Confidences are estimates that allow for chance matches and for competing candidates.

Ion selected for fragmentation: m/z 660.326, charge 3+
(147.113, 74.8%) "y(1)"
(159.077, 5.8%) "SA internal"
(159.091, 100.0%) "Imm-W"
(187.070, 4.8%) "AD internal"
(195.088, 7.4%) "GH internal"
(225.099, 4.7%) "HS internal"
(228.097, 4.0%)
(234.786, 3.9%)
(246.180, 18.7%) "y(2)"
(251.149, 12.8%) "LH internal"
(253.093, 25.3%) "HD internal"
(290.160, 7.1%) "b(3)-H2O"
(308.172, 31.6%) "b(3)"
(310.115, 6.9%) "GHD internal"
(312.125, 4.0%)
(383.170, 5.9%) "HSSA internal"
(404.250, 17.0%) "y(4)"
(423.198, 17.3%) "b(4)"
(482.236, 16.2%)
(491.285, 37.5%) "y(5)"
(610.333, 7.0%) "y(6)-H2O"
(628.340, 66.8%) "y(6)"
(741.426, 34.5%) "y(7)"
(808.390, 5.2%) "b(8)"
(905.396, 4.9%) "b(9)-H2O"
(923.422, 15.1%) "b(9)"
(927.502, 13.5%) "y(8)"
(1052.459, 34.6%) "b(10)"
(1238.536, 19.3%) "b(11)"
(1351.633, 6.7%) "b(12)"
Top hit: LGHDKADADEWLHSSAVK
Conf.: 0.99
Competing matches: nothing close
Modified residues: none
Elemental formula: C86H131N25O29
Theoretical neutral mass: 1977.9545 Da
Explained intensity: 95%
Bond coverage: 11 of 17
Precursor neutral mass: 1977.956 Da
Order not fixed by the main ion series: L1-H3, K5-A8, S15-A16

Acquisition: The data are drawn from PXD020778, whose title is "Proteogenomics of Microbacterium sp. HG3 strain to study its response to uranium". Organism of origin: Microbacterium sp. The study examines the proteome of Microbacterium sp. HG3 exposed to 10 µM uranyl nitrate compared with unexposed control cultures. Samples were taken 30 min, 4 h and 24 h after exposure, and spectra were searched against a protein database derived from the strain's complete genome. enzyme=trypsin. Spectra from Q Exactive HF.